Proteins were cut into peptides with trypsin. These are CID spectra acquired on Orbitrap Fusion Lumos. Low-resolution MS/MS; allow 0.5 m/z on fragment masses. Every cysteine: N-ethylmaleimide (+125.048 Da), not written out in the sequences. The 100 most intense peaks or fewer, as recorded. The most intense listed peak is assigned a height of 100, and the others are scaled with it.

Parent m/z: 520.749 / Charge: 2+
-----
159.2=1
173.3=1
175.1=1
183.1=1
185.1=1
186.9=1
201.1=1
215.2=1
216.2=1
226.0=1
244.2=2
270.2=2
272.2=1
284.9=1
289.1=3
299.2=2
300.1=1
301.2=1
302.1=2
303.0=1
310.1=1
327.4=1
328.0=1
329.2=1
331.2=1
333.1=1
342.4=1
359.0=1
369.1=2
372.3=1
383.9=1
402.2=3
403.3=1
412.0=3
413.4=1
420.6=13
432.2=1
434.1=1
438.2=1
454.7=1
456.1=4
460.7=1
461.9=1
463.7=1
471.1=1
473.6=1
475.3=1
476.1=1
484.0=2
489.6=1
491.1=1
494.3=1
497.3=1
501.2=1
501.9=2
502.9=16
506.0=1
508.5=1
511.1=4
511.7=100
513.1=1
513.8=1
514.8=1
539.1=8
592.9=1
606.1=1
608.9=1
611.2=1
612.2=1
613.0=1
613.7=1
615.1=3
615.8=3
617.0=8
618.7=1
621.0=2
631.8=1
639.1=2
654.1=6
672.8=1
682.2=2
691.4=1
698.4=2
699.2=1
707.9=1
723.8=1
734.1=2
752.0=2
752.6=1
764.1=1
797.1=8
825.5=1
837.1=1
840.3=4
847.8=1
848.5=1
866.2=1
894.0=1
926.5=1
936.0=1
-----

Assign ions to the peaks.
270.2: y_4 2+, 289.1: y_2, 402.2: y_3, 403.3: y_3 13C, 420.6: y_6 2+, 456.1: y_7 2+, 511.7: precursor-H2O 2+, 539.1: y_4, 621.0: b_5-H2O, 654.1: y_5, 752.0: b_6, 840.3: y_6

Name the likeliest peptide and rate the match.
  EAWDHLNR: 99%

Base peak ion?
What appears at m/z 511.7 is precursor-H2O 2+, namely the whole peptide after loss of water.